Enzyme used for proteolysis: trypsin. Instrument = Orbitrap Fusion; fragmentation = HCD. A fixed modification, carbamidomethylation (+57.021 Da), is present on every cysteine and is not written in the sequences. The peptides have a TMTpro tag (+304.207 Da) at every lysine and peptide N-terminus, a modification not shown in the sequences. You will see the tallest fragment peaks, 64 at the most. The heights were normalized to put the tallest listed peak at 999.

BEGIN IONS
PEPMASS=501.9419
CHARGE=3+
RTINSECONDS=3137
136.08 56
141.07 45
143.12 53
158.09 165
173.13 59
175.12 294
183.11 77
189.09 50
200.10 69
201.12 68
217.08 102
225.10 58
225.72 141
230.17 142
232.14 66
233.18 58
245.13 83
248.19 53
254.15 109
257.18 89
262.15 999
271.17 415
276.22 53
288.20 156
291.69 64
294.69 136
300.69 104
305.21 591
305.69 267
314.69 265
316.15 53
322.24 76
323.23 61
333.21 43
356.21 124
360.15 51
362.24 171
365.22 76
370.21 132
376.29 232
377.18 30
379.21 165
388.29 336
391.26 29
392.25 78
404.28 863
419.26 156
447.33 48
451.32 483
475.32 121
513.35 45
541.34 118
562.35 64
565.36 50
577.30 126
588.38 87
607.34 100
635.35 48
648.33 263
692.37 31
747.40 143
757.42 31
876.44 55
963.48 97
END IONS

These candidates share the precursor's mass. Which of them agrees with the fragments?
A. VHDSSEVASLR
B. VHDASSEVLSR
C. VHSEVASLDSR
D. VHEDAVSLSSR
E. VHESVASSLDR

Candidate C. The b and y ions that match come to 6 for A, 6 for B, 14 for C, 6 for D and 10 for E.

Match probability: 99%
Fragment annotation:
| m/z | ion |
|---|---|
| 262.15 | y2 |
| 404.28 | b1 |
| 305.21 | intact tag |
| 271.17 | b2++ |
| 175.12 | y1 |
| 305.69 | b3-H2O++ |
| 314.69 | b3++ |
| 648.33 | y6 |
| 376.29 | a1 |
| 379.21 | b4++ |
| 158.09 | y1-NH3 |
| 747.40 | y7 |
| 370.21 | b4-H2O++ |
| 577.30 | y5 |
| 541.34 | b2 |
| 217.08 | int. SE |
| 963.48 | y9 |
| 245.13 | y2-NH3 |
| 183.11 | int. SL-H2O |
| 201.12 | int. SL |
| 173.13 | int. SL-CO |
| 225.10 | int. HS |
| 876.44 | y8 |
| 316.15 | int. SEV |
| 360.15 | y3-NH3 |
| 189.09 | int. SE-CO |
| 513.35 | a2 |
| 757.42 | b4 |
| 377.18 | y3 |